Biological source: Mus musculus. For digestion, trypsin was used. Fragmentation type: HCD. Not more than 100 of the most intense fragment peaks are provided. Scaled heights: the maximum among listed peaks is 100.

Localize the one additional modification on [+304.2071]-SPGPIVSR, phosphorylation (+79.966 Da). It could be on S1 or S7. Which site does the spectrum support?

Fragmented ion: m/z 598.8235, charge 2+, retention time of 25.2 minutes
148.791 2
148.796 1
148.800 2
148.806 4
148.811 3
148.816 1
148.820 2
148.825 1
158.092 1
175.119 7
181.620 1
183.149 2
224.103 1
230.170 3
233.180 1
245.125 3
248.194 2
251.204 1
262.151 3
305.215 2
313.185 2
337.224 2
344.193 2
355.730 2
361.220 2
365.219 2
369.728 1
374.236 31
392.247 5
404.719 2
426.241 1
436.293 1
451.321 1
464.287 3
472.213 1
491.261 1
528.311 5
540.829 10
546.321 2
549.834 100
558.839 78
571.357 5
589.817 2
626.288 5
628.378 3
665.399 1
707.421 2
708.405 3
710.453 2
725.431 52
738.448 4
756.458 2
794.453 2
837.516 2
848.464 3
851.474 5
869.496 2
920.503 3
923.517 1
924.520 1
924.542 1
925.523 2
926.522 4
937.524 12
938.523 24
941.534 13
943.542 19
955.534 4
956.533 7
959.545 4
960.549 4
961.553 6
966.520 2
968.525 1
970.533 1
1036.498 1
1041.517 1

The ion evidence from y(5) at 571.357, b(3) at 626.288 and y(7) at 725.431 matches a modified S1 and not a modification on S7. Site assignment: S1 ([+304.2071]-S[+79.9663]PGPIVSR).

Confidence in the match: 0.99
Matched peaks:
- y(1), 175.119
- y(2), 262.151
- y(3), 361.220
- y(5), 571.357
- y(6), 628.378
- y(7), 725.431
- b(1), 472.213
- b(3), 626.288
- y(1)-NH3, 158.092
- y(2)-NH3, 245.125
- y(3)-NH3, 344.193
- y(7)-H2O, 707.421
- y(7)-NH3, 708.405
- b(3)-H3PO4, 528.311
- b(5)-H3PO4, 738.448
- b(6)-H3PO4, 837.516
- b(7)-H3PO4, 924.542
- precursor-H3PO4++, 549.834
- precursor-H2O++, 589.817
- internal-PGPI, 365.219
- internal-PGPIV, 464.287
- tag ion, 305.215